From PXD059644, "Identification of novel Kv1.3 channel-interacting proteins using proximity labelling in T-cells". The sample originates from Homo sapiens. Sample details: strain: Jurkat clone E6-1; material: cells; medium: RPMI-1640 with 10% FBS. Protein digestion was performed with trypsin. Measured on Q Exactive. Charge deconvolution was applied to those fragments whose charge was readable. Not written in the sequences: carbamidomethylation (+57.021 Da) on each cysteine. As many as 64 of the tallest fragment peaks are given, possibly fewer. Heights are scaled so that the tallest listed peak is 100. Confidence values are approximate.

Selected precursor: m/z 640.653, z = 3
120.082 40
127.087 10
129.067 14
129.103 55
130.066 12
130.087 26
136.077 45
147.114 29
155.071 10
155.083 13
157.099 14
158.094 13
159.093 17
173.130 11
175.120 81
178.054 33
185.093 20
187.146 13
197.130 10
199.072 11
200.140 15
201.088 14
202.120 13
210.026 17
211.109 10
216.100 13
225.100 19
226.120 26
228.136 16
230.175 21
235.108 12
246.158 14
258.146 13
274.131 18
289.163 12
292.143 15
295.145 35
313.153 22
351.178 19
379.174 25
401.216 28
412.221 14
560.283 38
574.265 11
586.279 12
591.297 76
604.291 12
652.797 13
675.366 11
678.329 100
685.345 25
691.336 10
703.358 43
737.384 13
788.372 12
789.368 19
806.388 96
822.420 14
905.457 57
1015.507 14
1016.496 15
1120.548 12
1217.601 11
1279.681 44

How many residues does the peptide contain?
18 amino acid residues.

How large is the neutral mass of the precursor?
Applying (m/z − 1.00728) × 3 yields 1918.937 Da.

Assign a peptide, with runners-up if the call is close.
{"GPHSPQVPSQVQSPMTSR": "99%"}

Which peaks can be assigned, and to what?
175.12  y1
591.30  y5
678.33  y6
806.39  y7
905.46  y8
1120.55  y10
1217.60  y11
155.08  b2
292.14  b3
379.17  b4
604.29  b6
703.36  b7
1015.51  b10
158.09  y1-NH3
574.27  y5-NH3
788.37  y7-H2O
789.37  y7-NH3
1016.50  y9-NH3
274.13  b3-H2O
586.28  b6-H2O
685.35  b7-H2O
127.09  a2
351.18  a4
675.37  a7
157.10  int(SP-CO)
185.09  int(SP)
197.13  int(VP)
200.14  int(QV-CO)
216.10  int(SQ)
225.10  int(HS)
226.12  int(PQ)
228.14  int(QV)
295.15  int(SPQ-H2O)
313.15  int(SPQ)
412.22  int(SPQV)